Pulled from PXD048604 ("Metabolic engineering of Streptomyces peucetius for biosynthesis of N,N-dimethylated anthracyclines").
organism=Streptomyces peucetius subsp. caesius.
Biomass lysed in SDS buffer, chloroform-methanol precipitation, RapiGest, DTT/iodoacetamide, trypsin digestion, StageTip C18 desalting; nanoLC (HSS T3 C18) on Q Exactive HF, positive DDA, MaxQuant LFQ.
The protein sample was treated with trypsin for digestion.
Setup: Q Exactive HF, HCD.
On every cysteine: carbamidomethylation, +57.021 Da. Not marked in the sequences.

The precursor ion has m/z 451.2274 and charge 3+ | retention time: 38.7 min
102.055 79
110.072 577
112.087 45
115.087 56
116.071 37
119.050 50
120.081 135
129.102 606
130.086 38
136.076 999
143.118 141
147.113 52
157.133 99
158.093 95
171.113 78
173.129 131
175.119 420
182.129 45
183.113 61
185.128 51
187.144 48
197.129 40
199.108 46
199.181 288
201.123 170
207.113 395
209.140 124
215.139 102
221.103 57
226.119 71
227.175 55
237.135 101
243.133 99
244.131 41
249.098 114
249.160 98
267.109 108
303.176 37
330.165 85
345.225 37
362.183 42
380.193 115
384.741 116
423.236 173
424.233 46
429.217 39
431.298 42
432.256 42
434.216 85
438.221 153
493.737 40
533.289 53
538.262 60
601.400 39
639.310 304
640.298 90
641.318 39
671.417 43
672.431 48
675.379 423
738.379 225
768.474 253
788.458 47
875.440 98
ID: AYLEHVTDTFR
Confidence: 0.98
Molecular formula: C61H90N16O19
Precursor mass error: +2.6 ppm
Intensity explained: 59%
Residues whose order the peaks leave open: A1-E4, T9-F10
Peaks accounted for:
102.055 79 imm E
110.072 577 imm H
112.087 45 imm R-NH3
115.087 56 ?
116.071 37 ?
119.050 50 ?
120.081 135 imm F
129.102 606 ?
130.086 38 ?
136.076 999 imm Y
143.118 141 ?
147.113 52 ?
157.133 99 ?
158.093 95 y1-NH3
171.113 78 ?
173.129 131 internal VT-CO
175.119 420 y1
182.129 45 ?
183.113 61 internal VT-H2O
185.128 51 ?
187.144 48 ?
197.129 40 ?
199.108 46 ?
199.181 288 ?
201.123 170 internal VT
207.113 395 a2
209.140 124 internal HV-CO
215.139 102 internal LE-CO
221.103 57 ?
226.119 71 ?
227.175 55 ?
237.135 101 internal HV
243.133 99 internal LE
244.131 41 ?
249.098 114 internal EH-H2O
249.160 98 ?
267.109 108 internal EH
303.176 37 ?
330.165 85 ?
345.225 37 ?
362.183 42 internal LEH-H2O
380.193 115 internal LEH
384.741 116 ?
423.236 173 y3
424.233 46 ?
429.217 39 y7-H2O(2+)
431.298 42 ?
432.256 42 ?
434.216 85 ?
438.221 153 y7(2+)
493.737 40 y8-H2O(2+)
533.289 53 ?
538.262 60 y4
601.400 39 ?
639.310 304 y5
640.298 90 ?
641.318 39 ?
671.417 43 ?
672.431 48 ?
675.379 423 ?
738.379 225 y6
768.474 253 ?
788.458 47 ?
875.440 98 y7
Likely interfering peptide: LLGSVSLGR, 2+, precursor 451.28. Ions: 227.175 = b2, 345.225 = y3, 432.256 = y4, 675.379 = y7, 788.458 = y8